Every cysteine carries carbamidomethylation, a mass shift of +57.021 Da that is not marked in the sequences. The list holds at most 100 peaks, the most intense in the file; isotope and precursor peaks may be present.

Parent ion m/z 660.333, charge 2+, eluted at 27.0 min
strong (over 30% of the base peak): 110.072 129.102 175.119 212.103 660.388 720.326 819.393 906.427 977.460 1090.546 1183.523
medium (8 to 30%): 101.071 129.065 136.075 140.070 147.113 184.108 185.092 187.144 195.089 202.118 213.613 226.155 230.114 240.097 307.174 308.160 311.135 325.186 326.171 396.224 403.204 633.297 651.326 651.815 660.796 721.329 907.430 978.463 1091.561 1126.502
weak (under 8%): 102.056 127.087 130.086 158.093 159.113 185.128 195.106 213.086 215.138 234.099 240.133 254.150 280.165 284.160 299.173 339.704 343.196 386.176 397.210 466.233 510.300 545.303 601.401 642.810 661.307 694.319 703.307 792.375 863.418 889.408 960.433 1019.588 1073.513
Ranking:
#1 QTLASVSTENRN (0.99)
Modified residues: none | Formula: C52H90N18O22 | Matched intensity: 44% | Cleavages seen: 7 of 11 | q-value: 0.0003 | Source protein: Uncharacterized protein (DPMN_149074, A0A9D4FAR2) | Protein positions: 316-327 | Stretches of unproven order: Q1-T2, T8-E9, N10-N12
Fragment annotation: y3 (403.20), y5 (633.30), y6 (720.33), y7 (819.39), y8 (906.43), y9 (977.46), y10 (1090.55), b2 (230.11), b3 (343.20), y3-NH3 (386.18), y9-NH3 (960.43), y10-NH3 (1073.51), b2-H2O (212.10), b2-NH3 (213.09), b3-H2O (325.19), b3-NH3 (326.17), b4-H2O (396.22), b4-NH3 (397.21), a1 (101.07), a2 (202.12), p-H2O 2+ (651.33), p-NH3 2+ (651.82), internal-LA (185.13), internal-TL-CO (187.14), internal-TL (215.14), Imm-E (102.06), y6 isotope (721.33), y8 isotope (907.43), y9 isotope (978.46)

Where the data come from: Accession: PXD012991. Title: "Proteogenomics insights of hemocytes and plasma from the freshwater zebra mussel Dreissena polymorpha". Species sampled: Dreissena polymorpha. The digestion used trypsin. Mass spectrometer used: Q Exactive.